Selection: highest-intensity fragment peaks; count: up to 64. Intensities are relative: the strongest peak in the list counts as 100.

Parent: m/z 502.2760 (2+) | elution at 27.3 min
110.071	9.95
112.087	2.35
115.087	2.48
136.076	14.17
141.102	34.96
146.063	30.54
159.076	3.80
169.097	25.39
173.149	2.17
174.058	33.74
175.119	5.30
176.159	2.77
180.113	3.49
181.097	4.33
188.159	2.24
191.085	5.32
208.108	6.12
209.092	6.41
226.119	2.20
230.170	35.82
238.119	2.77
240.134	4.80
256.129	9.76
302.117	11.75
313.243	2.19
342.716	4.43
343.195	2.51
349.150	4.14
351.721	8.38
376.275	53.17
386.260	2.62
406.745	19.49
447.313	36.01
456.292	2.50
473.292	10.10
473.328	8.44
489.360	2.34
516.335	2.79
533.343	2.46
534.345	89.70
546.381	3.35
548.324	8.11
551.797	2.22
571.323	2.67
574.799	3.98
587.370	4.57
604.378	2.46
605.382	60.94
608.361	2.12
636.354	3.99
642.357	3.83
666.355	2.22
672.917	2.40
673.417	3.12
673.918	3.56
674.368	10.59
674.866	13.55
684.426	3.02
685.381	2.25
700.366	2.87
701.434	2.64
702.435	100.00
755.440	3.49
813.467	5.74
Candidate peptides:
1) [+42.0106]-MQPASAK[+229.1629]	near certain, 99%
Formula: C40[13C]4H75N10[15N]O13S; Explained intensity: 75%; Backbone bonds with an ion: 6 of 6; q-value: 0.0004; Protein: Prostaglandin E synthase 3 (Ptges3, Q9R0Q7); Measured neutral mass: 1002.537 Da; Order not shown by the fragments: none
Peak annotations:
141.102: int(PA-CO)
146.063: a1
159.076: int(AS)
169.097: int(PA)
174.058: b1
226.119: int(QP)
230.170: intact tag
238.119: int(PAS-H2O)
256.129: int(PAS)
302.117: b2
342.716: y5-H2O 2+
351.721: y5 2+
376.275: y1
406.745: y6-H2O 2+
447.313: y2
516.335: y3-H2O
534.345: y3
587.370: y4-H2O
605.382: y4
684.426: y5-H2O
702.435: y5
813.467: y6-NH3

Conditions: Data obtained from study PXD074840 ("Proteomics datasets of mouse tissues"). Species sampled: Mus musculus. Tissue lysis in RIPA, acetone precipitation, trypsin digestion, TMT11plex labelling, ZIC-HILIC glycopeptide enrichment; Vanquish Neo nanoLC, Orbitrap Exploris 240, DDA stepped HCD. Conditions of this sample: strain: C57BL/6N; sex: male and female mixed in TMT set. Proteins were subjected to digestion with trypsin. The peptide ions were fragmented by HCD; the mass spectrometer was Orbitrap Exploris 240.